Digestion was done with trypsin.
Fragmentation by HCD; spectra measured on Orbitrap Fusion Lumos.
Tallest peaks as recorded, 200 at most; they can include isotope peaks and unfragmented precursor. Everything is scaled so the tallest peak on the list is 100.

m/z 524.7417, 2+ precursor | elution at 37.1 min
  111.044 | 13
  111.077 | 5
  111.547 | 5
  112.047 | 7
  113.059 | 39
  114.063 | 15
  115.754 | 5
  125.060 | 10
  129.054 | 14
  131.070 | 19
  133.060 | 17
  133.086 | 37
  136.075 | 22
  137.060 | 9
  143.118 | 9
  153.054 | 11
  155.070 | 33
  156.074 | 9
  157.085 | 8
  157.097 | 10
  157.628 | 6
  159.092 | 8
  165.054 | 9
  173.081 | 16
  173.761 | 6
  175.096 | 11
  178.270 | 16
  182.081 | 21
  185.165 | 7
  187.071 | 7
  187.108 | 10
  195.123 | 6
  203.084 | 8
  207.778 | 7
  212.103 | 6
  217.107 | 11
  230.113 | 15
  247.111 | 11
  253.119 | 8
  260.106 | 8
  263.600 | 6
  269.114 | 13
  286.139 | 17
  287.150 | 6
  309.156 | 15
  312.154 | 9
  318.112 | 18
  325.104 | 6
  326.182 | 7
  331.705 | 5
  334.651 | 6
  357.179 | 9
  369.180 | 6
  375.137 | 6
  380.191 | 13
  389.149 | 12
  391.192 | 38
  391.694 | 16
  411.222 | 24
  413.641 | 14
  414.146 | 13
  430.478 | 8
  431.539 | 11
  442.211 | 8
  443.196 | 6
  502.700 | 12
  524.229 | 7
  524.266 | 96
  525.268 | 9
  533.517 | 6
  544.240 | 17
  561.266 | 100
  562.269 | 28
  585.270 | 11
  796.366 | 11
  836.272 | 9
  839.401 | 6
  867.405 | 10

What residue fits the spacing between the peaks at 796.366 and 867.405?
The gap equals 71.039 and corresponds to alanine (A), which has a residue mass of 71.037.

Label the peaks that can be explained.
| m/z | ion |
|---|---|
| 136.08 | imm. Y |
| 157.10 | b2 |
| 182.08 | y1 |
| 253.12 | y2 |
| 286.14 | b3 |
| 309.16 | int(PPN) |
| 318.11 | int(GEM) |
| 380.19 | int(APPN) |
| 389.15 | int(GEMA) |
| 544.24 | y5-NH3 |
| 561.27 | y5 |
| 562.27 | y5 iso1 |
| 585.27 | b6 |
| 796.37 | b8 |
| 867.41 | b9 |

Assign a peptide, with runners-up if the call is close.
  VGEMAPPNAY	high

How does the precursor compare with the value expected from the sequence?
That is an error of -0.7 ppm, since the calculated m/z is 524.7420.